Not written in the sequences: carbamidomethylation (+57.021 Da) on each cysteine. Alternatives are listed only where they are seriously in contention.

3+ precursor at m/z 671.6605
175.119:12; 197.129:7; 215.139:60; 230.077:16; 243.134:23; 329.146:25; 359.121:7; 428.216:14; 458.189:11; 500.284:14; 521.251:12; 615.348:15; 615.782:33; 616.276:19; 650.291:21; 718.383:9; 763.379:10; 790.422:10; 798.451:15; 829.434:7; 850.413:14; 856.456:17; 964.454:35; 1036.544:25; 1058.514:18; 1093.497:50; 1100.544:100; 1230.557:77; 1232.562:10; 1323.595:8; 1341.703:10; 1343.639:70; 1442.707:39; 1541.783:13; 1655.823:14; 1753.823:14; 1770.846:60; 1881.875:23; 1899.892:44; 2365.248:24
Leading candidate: IEDNVVIHENSIENMTR
Reliability: almost certain, 99%
Mods: none
Formula: C83H137N25O31S
Mass error: -1.8 ppm
Intensity explained: 69%
Cleavages seen: 14 of 16
Taxon: Enterobacter cloacae
Observed mass: 2011.960 Da
Interpreted peaks:
175.119:12 "y1"; 197.129:7 "?"; 215.139:60 "a2"; 230.077:16 "int. DN"; 243.134:23 "b2"; 329.146:25 "int. DNV"; 359.121:7 "int. EDN"; 428.216:14 "int. DNVV"; 458.189:11 "int. EDNV"; 500.284:14 "?"; 521.251:12 "y4"; 615.348:15 "?"; 615.782:33 "y10^2+"; 616.276:19 "?"; 650.291:21 "y5"; 718.383:9 "?"; 763.379:10 "y6"; 790.422:10 "?"; 798.451:15 "?"; 829.434:7 "?"; 850.413:14 "y7"; 856.456:17 "?"; 964.454:35 "y8"; 1036.544:25 "?"; 1058.514:18 "?"; 1093.497:50 "y9"; 1100.544:100 "?"; 1230.557:77 "y10"; 1232.562:10 "?"; 1323.595:8 "?"; 1341.703:10 "?"; 1343.639:70 "y11"; 1442.707:39 "y12"; 1541.783:13 "y13"; 1655.823:14 "y14"; 1753.823:14 "y15-NH3"; 1770.846:60 "y15"; 1881.875:23 "y16-H2O"; 1899.892:44 "y16"; 2365.248:24 "?"

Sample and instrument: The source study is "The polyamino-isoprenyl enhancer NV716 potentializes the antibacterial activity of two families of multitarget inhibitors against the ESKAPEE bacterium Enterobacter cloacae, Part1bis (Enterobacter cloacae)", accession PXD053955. The sample originates from Enterobacter cloacae. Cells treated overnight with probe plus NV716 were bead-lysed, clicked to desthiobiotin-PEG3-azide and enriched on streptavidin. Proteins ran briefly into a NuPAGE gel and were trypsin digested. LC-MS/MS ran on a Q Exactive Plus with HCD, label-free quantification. The sample: strain: ATCC 23355; material: cell lysate; extract: streptavidin enrichment of click-labelled proteins. Proteins were proteolysed with trypsin. Instrument: Q Exactive Plus. Multiply charged fragments may be listed at their singly charged m/z, since the data were charge-deconvoluted.